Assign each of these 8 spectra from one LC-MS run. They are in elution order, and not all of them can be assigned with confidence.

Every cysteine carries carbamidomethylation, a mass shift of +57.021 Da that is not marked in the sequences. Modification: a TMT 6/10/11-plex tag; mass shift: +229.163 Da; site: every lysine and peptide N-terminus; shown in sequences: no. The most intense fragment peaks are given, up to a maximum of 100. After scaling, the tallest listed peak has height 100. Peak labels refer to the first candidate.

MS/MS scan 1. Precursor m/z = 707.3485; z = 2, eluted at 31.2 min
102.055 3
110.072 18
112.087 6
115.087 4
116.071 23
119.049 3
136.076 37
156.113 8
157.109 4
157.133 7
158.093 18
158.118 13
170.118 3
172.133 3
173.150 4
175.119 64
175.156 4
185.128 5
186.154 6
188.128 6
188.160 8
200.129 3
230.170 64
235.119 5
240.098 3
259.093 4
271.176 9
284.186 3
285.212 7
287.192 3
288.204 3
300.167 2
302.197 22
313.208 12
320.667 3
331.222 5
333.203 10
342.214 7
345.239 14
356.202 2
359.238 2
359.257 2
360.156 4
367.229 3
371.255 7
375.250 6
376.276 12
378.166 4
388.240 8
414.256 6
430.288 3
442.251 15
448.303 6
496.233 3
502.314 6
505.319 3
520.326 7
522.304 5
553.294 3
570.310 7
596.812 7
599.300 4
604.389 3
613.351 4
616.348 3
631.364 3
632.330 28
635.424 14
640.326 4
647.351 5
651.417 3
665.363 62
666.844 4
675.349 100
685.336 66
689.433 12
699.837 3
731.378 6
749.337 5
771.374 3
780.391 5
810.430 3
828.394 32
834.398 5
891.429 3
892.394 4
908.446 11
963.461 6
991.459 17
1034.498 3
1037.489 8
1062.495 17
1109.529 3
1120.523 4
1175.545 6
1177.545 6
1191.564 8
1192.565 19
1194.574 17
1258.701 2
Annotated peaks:
175.119	y1
288.204	y2
359.238	y3
522.304	y4
665.363	y5
780.391	y6
908.446	y7
1037.489	y8
749.337	b4
892.394	b5
157.109	y1-H2O
158.093	y1-NH3
271.176	y2-NH3
342.214	y3-NH3
647.351	y5-H2O
891.429	y7-NH3
442.251	b2-CH4SO
570.310	b3-CH4SO
685.336	b4-CH4SO
828.394	b5-CH4SO
991.459	b6-CH4SO
1062.495	b7-CH4SO
675.349	parent-CH4SO^2
360.156	int E[Methyl]YA-H2O
378.166	int E[Methyl]YA
102.055	immonium E
112.087	immonium R-NH3
136.076	immonium Y
230.170	whole tag
Suggested sequence: M[Oxidation]EQDE[Methyl]YALR - very likely
Molecular formula: C57[13C]4H97N14[15N]O21S
Precursor mass error: +1.1 ppm
Bonds covered: 8 of 8
From protein: Trifunctional enzyme subunit beta, mitochondrial (Hadhb, Q99JY0)
Measured neutral mass: 1412.682 Da

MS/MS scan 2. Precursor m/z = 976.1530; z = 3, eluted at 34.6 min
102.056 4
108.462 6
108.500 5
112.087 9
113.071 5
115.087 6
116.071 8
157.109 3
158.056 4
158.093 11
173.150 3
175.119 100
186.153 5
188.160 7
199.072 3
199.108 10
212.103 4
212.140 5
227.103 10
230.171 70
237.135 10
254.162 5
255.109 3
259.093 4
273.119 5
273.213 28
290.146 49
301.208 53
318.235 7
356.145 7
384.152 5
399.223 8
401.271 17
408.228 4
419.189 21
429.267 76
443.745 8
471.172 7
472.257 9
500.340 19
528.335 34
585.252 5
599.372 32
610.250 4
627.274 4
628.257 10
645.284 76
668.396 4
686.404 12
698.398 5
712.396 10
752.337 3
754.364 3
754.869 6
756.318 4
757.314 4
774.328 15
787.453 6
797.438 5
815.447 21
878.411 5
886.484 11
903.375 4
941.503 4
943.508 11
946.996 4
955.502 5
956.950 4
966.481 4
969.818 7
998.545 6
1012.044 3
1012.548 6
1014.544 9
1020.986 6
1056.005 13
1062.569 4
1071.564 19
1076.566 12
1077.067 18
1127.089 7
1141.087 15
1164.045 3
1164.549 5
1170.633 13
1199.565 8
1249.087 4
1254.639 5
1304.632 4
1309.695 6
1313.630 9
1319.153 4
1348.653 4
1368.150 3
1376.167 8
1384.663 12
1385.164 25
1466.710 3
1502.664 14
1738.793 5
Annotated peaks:
175.119	y1
290.146	y2
419.189	y3
645.284	y5
774.328	y6
903.375	y7
1502.664	y14
878.411	y16^2
1056.005	y21^2
1164.045	y23^2
1199.565	y24^2
1249.087	y25^2
301.208	b1
429.267	b2
528.335	b3
599.372	b4
686.404	b5
815.447	b6
886.484	b7
943.508	b8
1014.544	b9
1071.564	b10
1170.633	b11
712.396	b13^2
955.502	b19^2
1012.044	b20^2
1076.566	b21^2
1141.087	b22^2
1376.167	b26^2
157.109	y1-H2O
158.093	y1-NH3
273.119	y2-NH3
627.274	y5-H2O
628.257	y5-NH3
756.318	y6-H2O
1738.793	y16-NH3
668.396	b5-H2O
797.438	b6-H2O
946.996	b19-NH3^2
273.213	a1
401.271	a2
500.340	a3
787.453	a6
969.818	parent-H2O^3
199.108	int EP-CO
227.103	int EP
254.162	int PR
259.093	int EE
356.145	int EEP
471.172	int PEED
102.056	immonium E
112.087	immonium R-NH3
230.171	whole tag
757.314	y6-H2O 13C
1012.548	b20^2 13C
1077.067	b21^2 13C
1164.549	y23^2 13C
Suggested sequence: AQVASEAGAGVPRPSGASSLEEPEEDR via the M+1 peak - near certain
Molecular formula: C118[13C]4H198N35[15N]O47
Bonds covered: 19 of 26
From protein: EH domain-binding protein 1-like protein 1 (Ehbp1l1, Q99MS7)
Measured neutral mass: 2925.437 Da (M+1 peak)

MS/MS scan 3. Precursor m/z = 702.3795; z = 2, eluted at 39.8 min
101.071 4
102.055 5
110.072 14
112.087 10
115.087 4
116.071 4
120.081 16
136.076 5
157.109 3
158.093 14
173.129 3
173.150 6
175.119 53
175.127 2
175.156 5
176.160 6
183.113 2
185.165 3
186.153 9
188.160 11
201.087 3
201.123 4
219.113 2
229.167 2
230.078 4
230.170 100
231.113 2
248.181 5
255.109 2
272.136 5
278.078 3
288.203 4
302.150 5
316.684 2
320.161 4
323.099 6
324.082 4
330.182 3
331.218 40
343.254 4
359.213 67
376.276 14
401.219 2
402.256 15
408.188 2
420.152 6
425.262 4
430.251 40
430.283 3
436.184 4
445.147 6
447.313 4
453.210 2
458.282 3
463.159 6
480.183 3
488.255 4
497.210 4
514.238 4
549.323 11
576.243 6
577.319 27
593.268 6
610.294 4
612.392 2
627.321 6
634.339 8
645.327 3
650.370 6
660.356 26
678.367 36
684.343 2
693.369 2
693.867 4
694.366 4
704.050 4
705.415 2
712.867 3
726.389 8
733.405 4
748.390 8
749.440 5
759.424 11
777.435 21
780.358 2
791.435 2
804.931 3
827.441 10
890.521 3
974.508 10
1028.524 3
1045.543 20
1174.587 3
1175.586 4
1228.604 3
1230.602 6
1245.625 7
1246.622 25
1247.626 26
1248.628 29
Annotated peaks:
175.119	y1
514.238	y4
627.321	y5
726.389	y6
827.441	y7
974.508	y8
1045.543	y9
359.213	b1
430.251	b2
577.319	b3
678.367	b4
777.435	b5
890.521	b6
157.109	y1-H2O
158.093	y1-NH3
272.136	y2-NH3
497.210	y4-NH3
610.294	y5-NH3
1028.524	y9-NH3
660.356	b4-H2O
759.424	b5-H2O
331.218	a1
402.256	a2
549.323	a3
650.370	a4
749.440	a5
693.369	parent-H2O^2
693.867	parent-NH3^2
173.129	int TV-CO
183.113	int TV-H2O
201.123	int TV
219.113	int AF
302.150	int AFT-H2O
320.161	int AFT
453.210	int ID[Dehydrated]QN
101.071	immonium Q
102.055	immonium E
112.087	immonium R-NH3
120.081	immonium F
230.170	whole tag
694.366	parent-NH3^2 13C
Suggested sequence: EAFTVID[Dehydrated]QNR - very likely
Molecular formula: C59[13C]4H99N16[15N]O19
Precursor mass error: +2.6 ppm
Bonds covered: 7 of 9
Measured neutral mass: 1402.744 Da

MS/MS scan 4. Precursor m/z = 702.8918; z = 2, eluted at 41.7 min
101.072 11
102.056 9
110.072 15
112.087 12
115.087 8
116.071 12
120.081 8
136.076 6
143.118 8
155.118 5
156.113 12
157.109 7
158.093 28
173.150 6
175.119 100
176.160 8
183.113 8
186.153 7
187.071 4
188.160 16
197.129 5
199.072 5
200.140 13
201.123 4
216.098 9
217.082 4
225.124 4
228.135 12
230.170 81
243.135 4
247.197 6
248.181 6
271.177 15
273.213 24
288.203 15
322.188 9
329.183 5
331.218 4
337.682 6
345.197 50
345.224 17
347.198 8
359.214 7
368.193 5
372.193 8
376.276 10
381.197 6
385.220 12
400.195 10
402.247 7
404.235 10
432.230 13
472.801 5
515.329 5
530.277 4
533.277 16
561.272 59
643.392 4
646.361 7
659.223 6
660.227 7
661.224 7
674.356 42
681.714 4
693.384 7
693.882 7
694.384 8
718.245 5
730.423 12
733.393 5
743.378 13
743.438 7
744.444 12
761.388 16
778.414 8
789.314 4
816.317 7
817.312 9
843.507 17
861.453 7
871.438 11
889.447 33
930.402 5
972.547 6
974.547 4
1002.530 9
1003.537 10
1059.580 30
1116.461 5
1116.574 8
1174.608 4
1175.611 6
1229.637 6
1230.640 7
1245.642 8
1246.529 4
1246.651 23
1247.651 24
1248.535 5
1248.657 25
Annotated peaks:
175.119	y1
288.203	y2
402.247	y3
515.329	y4
643.392	y5
730.423	y6
843.507	y7
972.547	y8
1059.580	y9
345.197	b1
432.230	b2
561.272	b3
674.356	b4
761.388	b5
889.447	b6
1002.530	b7
1116.574	b8
157.109	y1-H2O
158.093	y1-NH3
271.177	y2-NH3
385.220	y3-NH3
743.378	b5-H2O
871.438	b6-H2O
404.235	a2
533.277	a3
646.361	a4
733.393	a5
861.453	a6
693.384	parent-H2O^2
693.882	parent-NH3^2
183.113	int LS-H2O
199.072	int SE-H2O
200.140	int LN-CO
201.123	int LS
216.098	int SQ
217.082	int SE
225.124	int EL-H2O
228.135	int LN
243.135	int EL
329.183	int LSQ
101.072	immonium Q
102.056	immonium E
112.087	immonium R-NH3
230.170	whole tag
694.384	parent-NH3^2 13C
1003.537	b7 13C
Suggested sequence: DSELSQLNLR via the M+1 peak - near certain
Molecular formula: C56[13C]4H103N16[15N]O21
Bonds covered: 9 of 9
From protein: Myosin-7B (Myh7b, A2AQP0)
Measured neutral mass: 1403.769 Da (M+1 peak)

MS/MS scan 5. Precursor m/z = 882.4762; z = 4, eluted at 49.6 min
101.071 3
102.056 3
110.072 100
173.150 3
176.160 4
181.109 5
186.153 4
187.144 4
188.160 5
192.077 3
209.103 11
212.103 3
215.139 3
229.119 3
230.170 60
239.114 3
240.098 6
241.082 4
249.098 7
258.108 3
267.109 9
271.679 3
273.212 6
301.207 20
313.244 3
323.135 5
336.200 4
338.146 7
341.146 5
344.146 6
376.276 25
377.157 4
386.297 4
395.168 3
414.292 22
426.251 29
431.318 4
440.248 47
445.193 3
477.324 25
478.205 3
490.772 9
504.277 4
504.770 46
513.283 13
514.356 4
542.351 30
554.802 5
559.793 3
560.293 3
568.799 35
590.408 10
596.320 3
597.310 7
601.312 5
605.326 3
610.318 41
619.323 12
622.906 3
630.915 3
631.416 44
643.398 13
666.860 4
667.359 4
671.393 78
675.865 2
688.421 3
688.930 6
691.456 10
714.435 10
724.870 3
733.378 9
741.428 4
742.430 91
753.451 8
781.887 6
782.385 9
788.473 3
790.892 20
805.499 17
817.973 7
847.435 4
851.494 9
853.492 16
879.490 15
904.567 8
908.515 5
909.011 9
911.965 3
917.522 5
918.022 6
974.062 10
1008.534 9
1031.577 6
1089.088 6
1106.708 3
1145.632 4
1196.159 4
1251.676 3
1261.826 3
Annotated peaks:
376.276	y1
477.324	y2
590.408	y3
691.456	y4
805.499	y5
904.567	y6
1261.826	y7
631.416	y7^2
688.930	y8^2
753.451	y9^2
817.973	y10^2
853.492	y11^2
917.522	y12^2
974.062	y13^2
1031.577	y14^2
1089.088	y15^2
1145.632	y16^2
1196.159	y17^2
301.207	b1
414.292	b2
542.351	b3
671.393	b4
742.430	b5
879.490	b6
440.248	b6^2
1008.534	b7
504.770	b7^2
568.799	b8^2
619.323	b9^2
675.865	b10^2
733.378	b11^2
790.892	b12^2
847.435	b13^2
788.473	y5-NH3
622.906	y7-NH3^2
908.515	y12-H2O^2
909.011	y12-NH3^2
1251.676	y18-NH3^2
559.793	b8-H2O^2
610.318	b9-H2O^2
666.860	b10-H2O^2
667.359	b10-NH3^2
724.870	b11-NH3^2
781.887	b12-H2O^2
782.385	b12-NH3^2
273.212	a1
386.297	a2
514.356	a3
643.398	a4
714.435	a5
851.494	a6
181.109	int AH-CO
187.144	int TL-CO
209.103	int AH
215.139	int TL
229.119	int LD
239.114	int HQ[Deamidated]-CO
240.098	int QE-H2O
258.108	int QE
267.109	int HQ[Deamidated]
338.146	int EAH
344.146	int LDD
395.168	int HQ[Deamidated]Q
445.193	int TLDD
101.071	immonium Q
102.056	immonium E
110.072	immonium H
230.170	whole tag
560.293	b8-H2O^2 13C
918.022	y12^2 13C
Suggested sequence: ALQEAHQ[Deamidated]QTLDDLQAEEDKVNTLTK - very likely
Molecular formula: C143[13C]12H255N36[15N]3O53
Precursor mass error: -0.4 ppm
Bonds covered: 24 of 24
Measured neutral mass: 3525.876 Da

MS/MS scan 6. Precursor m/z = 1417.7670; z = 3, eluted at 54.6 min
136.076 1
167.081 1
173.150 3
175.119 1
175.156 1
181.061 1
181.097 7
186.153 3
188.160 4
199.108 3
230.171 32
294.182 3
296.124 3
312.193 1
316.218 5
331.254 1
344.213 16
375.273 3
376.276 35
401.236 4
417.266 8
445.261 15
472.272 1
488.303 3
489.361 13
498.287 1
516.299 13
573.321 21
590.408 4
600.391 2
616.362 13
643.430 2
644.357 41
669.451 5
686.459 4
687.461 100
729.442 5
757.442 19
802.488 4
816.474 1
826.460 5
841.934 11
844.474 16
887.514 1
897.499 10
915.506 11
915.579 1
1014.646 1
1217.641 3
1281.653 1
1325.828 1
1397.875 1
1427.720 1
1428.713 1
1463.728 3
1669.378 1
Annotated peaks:
376.276	y1
489.361	y2
590.408	y3
687.461	y4
802.488	y5
915.579	y6
1014.646	y7
1325.828	y10
344.213	b1
445.261	b2
516.299	b3
573.321	b4
644.357	b5
757.442	b6
844.474	b7
915.506	b8
1281.653	b21^2
1427.720	b23^2
669.451	y4-H2O
498.287	b3-H2O
826.460	b7-H2O
897.499	b8-H2O
316.218	a1
417.266	a2
488.303	a3
616.362	a5
729.442	a6
816.474	a7
887.514	a8
181.097	int PT-H2O
199.108	int PT
294.182	int PTI-H2O
312.193	int PTI
136.076	immonium Y
230.171	whole tag
Suggested sequence: NTAGAISAPSESTGTIICKDEYEAPTIVLDPTIK via the M+1 peak - near certain
Molecular formula: C178[13C]12H312N41[15N]3O62S
Bonds covered: 18 of 33
From protein: Titin (Ttn, A2ASS6)
Measured neutral mass: 4250.279 Da (M+1 peak)

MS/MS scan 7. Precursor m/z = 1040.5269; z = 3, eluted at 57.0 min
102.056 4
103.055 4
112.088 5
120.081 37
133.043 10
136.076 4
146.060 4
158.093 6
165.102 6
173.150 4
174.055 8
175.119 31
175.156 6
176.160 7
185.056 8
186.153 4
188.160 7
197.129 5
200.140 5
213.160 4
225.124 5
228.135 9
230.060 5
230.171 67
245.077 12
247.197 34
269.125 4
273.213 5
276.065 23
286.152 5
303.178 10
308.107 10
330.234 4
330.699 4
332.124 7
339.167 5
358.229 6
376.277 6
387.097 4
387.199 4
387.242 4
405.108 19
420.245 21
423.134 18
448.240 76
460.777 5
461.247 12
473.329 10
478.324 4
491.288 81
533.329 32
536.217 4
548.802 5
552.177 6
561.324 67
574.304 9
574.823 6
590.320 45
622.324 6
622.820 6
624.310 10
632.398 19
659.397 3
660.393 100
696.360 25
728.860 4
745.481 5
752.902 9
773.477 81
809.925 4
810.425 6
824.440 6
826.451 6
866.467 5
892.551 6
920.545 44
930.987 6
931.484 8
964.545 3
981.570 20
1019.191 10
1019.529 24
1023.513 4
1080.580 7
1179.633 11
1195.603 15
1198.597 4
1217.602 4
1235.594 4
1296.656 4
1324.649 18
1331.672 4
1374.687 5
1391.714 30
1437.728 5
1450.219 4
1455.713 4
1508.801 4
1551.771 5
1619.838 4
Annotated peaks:
175.119	y1
303.178	y2
461.247	y4
624.310	y5
981.570	y6
491.288	y6^2
548.802	y7^2
622.324	y8^2
1455.713	y10
448.240	b1
561.324	b2
660.393	b3
773.477	b4
920.545	b5
1080.580	b6
1195.603	b7
1324.649	b8
1437.728	b9
1551.771	b10
158.093	y1-NH3
286.152	y2-NH3
387.199	y3-NH3
964.545	y6-NH3
1179.633	y8-CH4SO
590.320	y8-CH4SO^2
1391.714	y10-CH4SO
420.245	a1
533.329	a2
632.398	a3
745.481	a4
892.551	a5
1296.656	a8
1019.191	parent-CH4SO^3
200.140	int IN-CO
213.160	int LV
228.135	int IN
245.077	int DE
276.065	int CD
308.107	int FC
387.097	int CDE-H2O
405.108	int CDE
423.134	int FCD
536.217	int LFCD
552.177	int FCDE
102.056	immonium E
112.088	immonium R-NH3
120.081	immonium F
133.043	immonium C(cam)
136.076	immonium Y
230.171	whole tag
1019.529	parent-CH4SO^3 13C
Suggested sequence: W[Dioxidation]LVLFCDEINLPDM[Oxidation]DKYGTQR - very likely
Molecular formula: C133[13C]8H217N31[15N]2O42S2
Precursor mass error: +2.5 ppm
Bonds covered: 18 of 20
From protein: Cytoplasmic dynein 1 heavy chain 1 (Dync1h1, Q9JHU4)
Measured neutral mass: 3118.559 Da

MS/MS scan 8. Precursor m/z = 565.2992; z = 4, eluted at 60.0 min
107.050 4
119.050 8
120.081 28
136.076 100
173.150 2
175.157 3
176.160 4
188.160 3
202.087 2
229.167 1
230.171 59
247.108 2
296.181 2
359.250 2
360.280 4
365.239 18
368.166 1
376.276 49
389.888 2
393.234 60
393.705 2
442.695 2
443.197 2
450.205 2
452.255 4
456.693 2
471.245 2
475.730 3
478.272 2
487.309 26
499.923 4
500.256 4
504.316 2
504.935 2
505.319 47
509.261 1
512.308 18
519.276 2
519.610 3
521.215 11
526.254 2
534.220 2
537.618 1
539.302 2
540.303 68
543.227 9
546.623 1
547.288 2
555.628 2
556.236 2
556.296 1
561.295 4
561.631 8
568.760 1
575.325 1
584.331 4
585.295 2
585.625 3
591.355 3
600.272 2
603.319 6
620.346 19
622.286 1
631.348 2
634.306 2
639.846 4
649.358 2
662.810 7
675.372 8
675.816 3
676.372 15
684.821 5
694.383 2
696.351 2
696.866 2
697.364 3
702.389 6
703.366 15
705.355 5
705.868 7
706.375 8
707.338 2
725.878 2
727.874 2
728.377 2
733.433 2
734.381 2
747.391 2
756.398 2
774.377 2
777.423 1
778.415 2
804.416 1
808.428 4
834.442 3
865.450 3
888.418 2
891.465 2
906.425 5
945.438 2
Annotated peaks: none made
Suggested sequence: no confident match
Measured neutral mass: 2257.168 Da

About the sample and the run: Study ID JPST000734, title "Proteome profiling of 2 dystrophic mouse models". Organism of origin: Mus musculus. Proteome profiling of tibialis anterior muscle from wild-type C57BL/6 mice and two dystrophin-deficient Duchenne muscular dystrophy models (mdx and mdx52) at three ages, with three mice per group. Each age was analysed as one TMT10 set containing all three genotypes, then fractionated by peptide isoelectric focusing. The sample: strain: C57BL/6 background; material: tibialis anterior muscle; health: mixed: healthy and Duchenne muscular dystrophy models; multiplexed genotypes: wild type, mdx, mdx52 (3 mice each); fraction: IEF fraction 32. For digestion, trypsin was used. Spectra were recorded on Q Exactive using HCD fragmentation.